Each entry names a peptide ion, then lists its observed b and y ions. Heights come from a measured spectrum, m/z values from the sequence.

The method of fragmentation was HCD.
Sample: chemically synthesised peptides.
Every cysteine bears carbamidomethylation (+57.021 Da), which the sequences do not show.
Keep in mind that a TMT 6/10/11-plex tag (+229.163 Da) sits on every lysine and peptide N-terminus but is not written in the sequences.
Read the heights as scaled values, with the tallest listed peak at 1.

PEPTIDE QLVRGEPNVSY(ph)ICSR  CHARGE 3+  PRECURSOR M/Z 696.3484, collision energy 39
175.119	0.990 = y1
262.151	0.240 = y2
358.229	0.280 = b1
363.745	0.250 = b4²⁺
392.256	0.110 = b5²⁺
422.182	0.150 = y3
433.167	0.030 = y6²⁺
456.777	1.000 = b6²⁺
471.313	0.260 = b2
505.303	0.100 = b7²⁺
535.266	0.160 = y4
562.325	0.500 = b8²⁺
570.381	0.220 = b3
588.249	0.070 = y9²⁺
611.859	0.330 = b9²⁺
655.375	0.480 = b10²⁺
776.890	0.270 = b11²⁺
778.295	0.110 = y5
833.432	0.130 = b12²⁺
865.327	0.350 = y6
912.546	0.040 = b6
956.963	0.130 = b14²⁺
964.396	0.110 = y7
1123.642	0.030 = b8
1175.491	0.220 = y9
1361.556	0.030 = y11

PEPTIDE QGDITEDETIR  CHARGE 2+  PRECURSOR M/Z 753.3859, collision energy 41
175.119	1.000 = y1
288.203	0.110 = y2
358.229	0.310 = b1
389.251	0.270 = y3
415.250	0.100 = b2
518.293	0.720 = y4
530.277	0.960 = b3
633.320	0.210 = y5
643.361	0.330 = b4
744.409	0.190 = b5
762.363	0.040 = y6
863.411	0.090 = y7
873.452	0.150 = b6
976.495	0.360 = y8
988.478	0.420 = b7
1091.521	0.030 = y9
1117.521	0.150 = b8
1148.543	0.140 = y10
1218.569	0.050 = b9

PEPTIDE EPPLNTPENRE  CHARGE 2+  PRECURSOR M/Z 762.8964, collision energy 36
304.162	0.020 = y2
359.213	1.000 = b1
418.204	0.220 = y3
456.266	0.110 = b2
535.267	0.090 = y9²⁺
583.794	0.930 = y10²⁺
644.300	0.130 = y5
666.402	0.070 = b4
689.370	0.090 = b10²⁺
745.348	0.060 = y6
780.445	0.090 = b5
859.390	0.080 = y7
881.493	0.090 = b6
972.474	0.040 = y8
1069.527	0.130 = y9
1107.588	0.050 = b8
1166.580	0.720 = y10

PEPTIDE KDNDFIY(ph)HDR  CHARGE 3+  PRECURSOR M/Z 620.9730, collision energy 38
175.119	0.810 = y1
290.146	0.090 = y2
294.218	0.050 = b1²⁺
335.621	0.010 = y4²⁺
351.731	0.690 = b2²⁺
392.163	0.020 = y5²⁺
408.753	0.110 = b3²⁺
427.205	0.060 = y3
465.697	0.010 = y6²⁺
466.266	1.000 = b4²⁺
539.800	0.260 = b5²⁺
587.428	0.020 = b1
596.342	0.230 = b6²⁺
670.234	0.090 = y4
702.455	0.040 = b2
717.857	0.120 = b7²⁺
783.319	0.050 = y5
786.387	0.030 = b8²⁺
843.900	0.190 = b9²⁺
930.387	0.190 = y6
1045.414	0.020 = y7
1078.593	0.020 = b5
1159.457	0.050 = y8
1191.677	0.020 = b6
1274.484	0.010 = y9

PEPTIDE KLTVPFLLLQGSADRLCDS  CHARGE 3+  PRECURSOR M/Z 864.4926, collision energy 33
401.284	0.220 = b3²⁺
450.818	0.470 = b4²⁺
499.344	0.050 = b5²⁺
572.878	0.590 = b6²⁺
629.420	1.000 = b7²⁺
650.293	0.090 = y5
685.962	0.960 = b8²⁺
742.504	0.230 = b9²⁺
765.320	0.040 = y6
801.560	0.090 = b3
806.534	0.080 = b10²⁺
900.628	0.240 = b4
923.389	0.100 = y8
980.410	0.410 = y9
1108.469	0.310 = y10
1221.553	0.210 = y11
1257.833	0.050 = b7
1334.637	0.130 = y12
1691.842	0.060 = y15

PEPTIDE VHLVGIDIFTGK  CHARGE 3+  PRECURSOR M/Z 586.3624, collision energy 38
233.652	0.050 = b2²⁺
267.676	0.010 = y3²⁺
290.194	0.240 = b3²⁺
329.239	0.060 = b1
339.729	0.150 = b4²⁺
341.210	0.010 = y4²⁺
368.239	0.340 = b5²⁺
376.276	0.100 = y1
424.781	0.050 = b6²⁺
433.297	0.460 = y2
466.298	0.450 = b2
482.295	1.000 = b7²⁺
534.345	0.620 = y3
538.837	0.040 = b8²⁺
579.382	0.260 = b3
678.450	0.120 = b4
681.413	0.410 = y4
735.471	0.150 = b5
794.497	0.080 = y5
848.556	0.030 = b6
909.524	0.090 = y6
963.582	0.200 = b7
1076.667	0.030 = b8
1079.630	0.020 = y8

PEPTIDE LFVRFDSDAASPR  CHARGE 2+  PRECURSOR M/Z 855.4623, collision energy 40
175.119	0.300 = y1
272.172	0.270 = y2
343.254	0.430 = b1
359.204	0.070 = y3
430.241	0.050 = y4
490.323	0.370 = b2
501.278	1.000 = y5
504.297	0.140 = b6²⁺
547.813	0.010 = b7²⁺
589.391	0.220 = b3
605.327	0.380 = b8²⁺
610.805	0.020 = y11²⁺
616.305	0.030 = y6
640.845	0.100 = b9²⁺
676.364	0.090 = b10²⁺
684.339	0.020 = y12²⁺
703.337	0.310 = y7
719.880	0.060 = b11²⁺
745.492	0.060 = b4
818.364	0.050 = y8
892.561	0.010 = b5
965.432	0.070 = y9
1007.588	0.180 = b6
1094.620	0.010 = b7
1209.646	0.230 = b8
1280.684	0.020 = b9
1535.806	0.020 = b12

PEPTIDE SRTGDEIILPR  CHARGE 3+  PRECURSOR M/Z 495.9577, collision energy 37
175.119	0.250 = y1
237.155	0.090 = b2²⁺
272.172	0.250 = y2
287.679	0.020 = b3²⁺
316.190	0.020 = b4²⁺
317.202	0.020 = b1
373.703	1.000 = b5²⁺
385.256	0.220 = y3
438.225	0.470 = b6²⁺
494.767	0.390 = b7²⁺
498.340	0.400 = y4
551.309	0.390 = b8²⁺
607.851	0.140 = b9²⁺
611.424	0.180 = y5
656.377	0.030 = b10²⁺
740.466	0.220 = y6
746.399	0.020 = b5
855.493	0.010 = y7
875.442	0.040 = b6
912.515	0.030 = y8
988.526	0.060 = b7
1013.563	0.030 = y9
1101.610	0.030 = b8

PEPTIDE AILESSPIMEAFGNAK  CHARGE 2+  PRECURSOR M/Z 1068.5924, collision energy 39
301.207	1.000 = b1
376.276	0.480 = y1
414.291	0.980 = b2
447.313	0.310 = y2
527.375	0.500 = b3
561.356	0.150 = y3
618.377	0.400 = y4
656.418	0.620 = b4
743.450	0.340 = b5
765.446	0.260 = y5
830.482	0.310 = b6
836.483	0.260 = y6
927.535	0.010 = b7
965.525	0.110 = y7
1040.619	0.110 = b8
1096.566	0.120 = y8
1171.659	0.040 = b9
1209.650	0.020 = y9
1300.702	0.060 = b10
1306.703	0.140 = y10
1371.739	0.040 = b11
1393.735	0.040 = y11
1480.767	0.050 = y12
1518.807	0.010 = b12
1609.809	0.020 = y13
1722.893	0.010 = y14

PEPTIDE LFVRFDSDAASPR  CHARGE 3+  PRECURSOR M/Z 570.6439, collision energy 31
175.119	0.140 = y1
272.172	0.080 = y2
343.254	0.060 = b1
359.204	0.060 = y3
373.250	0.160 = b4²⁺
430.241	0.120 = y4
446.784	0.020 = b5²⁺
490.323	0.150 = b2
501.278	0.690 = y5
504.297	0.850 = b6²⁺
547.813	0.030 = b7²⁺
589.391	0.140 = b3
605.327	1.000 = b8²⁺
616.305	0.120 = y6
640.845	0.140 = b9²⁺
676.364	0.250 = b10²⁺
684.339	0.120 = y12²⁺
703.337	0.490 = y7
719.880	0.400 = b11²⁺
768.406	0.070 = b12²⁺
818.364	0.060 = y8
965.432	0.090 = y9

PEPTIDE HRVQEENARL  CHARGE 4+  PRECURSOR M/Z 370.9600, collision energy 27
132.102	0.060 = y1
175.115	0.050 = b2³⁺
184.118	0.060 = b1²⁺
208.138	0.020 = b3³⁺
250.824	0.150 = b4³⁺
262.169	0.430 = b2²⁺
288.203	0.240 = y2
293.838	0.140 = b5³⁺
311.703	0.170 = b3²⁺
359.240	0.610 = y3
375.732	0.880 = b4²⁺
440.254	1.000 = b5²⁺
450.579	0.050 = b9³⁺
473.283	0.670 = y4
504.775	0.480 = b6²⁺
561.796	0.140 = b7²⁺
602.326	0.040 = y5

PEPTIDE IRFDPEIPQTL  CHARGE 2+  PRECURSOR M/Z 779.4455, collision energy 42
132.102	0.070 = y1
233.150	0.080 = y2
343.254	0.090 = b1
361.208	0.020 = y3
429.755	0.060 = b5²⁺
458.261	0.110 = y4
494.277	0.470 = b6²⁺
499.355	0.080 = b2
550.819	0.090 = b7²⁺
599.345	0.060 = b8²⁺
646.424	0.030 = b3
761.451	1.000 = b4
858.503	0.030 = b5
987.546	0.610 = b6
1100.630	0.080 = b7